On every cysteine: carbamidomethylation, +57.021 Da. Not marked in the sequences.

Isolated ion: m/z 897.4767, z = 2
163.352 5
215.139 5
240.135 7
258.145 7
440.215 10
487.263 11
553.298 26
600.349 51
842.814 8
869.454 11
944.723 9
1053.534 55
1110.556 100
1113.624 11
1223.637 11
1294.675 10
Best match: LLGSEALGPSPGDLPNTR (prob. 0.90)
Elemental formula: C77H128N22O27
Calculated monoisotopic mass: 1792.9319 Da
Share of listed intensity explained: 88%
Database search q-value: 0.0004
Protein: Obscurin (Obscn, A2AAJ9)
Position in protein: 7195-7212
Species: Mus musculus
Stretches of unproven order: L1-E5, P9-S10, P11-D13, P15-R18
Interpreted peaks: 240.135 -> internal-LGS-18 | 258.145 -> internal-LGS | 440.215 -> internal-DLPN | 487.263 -> y4 | 553.298 -> b6-18 | 600.349 -> y5 | 869.454 -> y8 | 1053.534 -> y10 | 1110.556 -> y11 | 1223.637 -> y12 | 1294.675 -> y13

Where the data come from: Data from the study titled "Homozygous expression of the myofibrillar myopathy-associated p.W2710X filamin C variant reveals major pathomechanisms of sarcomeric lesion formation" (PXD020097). The sample originates from Mus musculus. Sample details: material: soleus muscle fiber sarcoplasm, laser-microdissected; extract: tryptic digest. Proteolytic enzyme: trypsin. MS used: Q Exactive.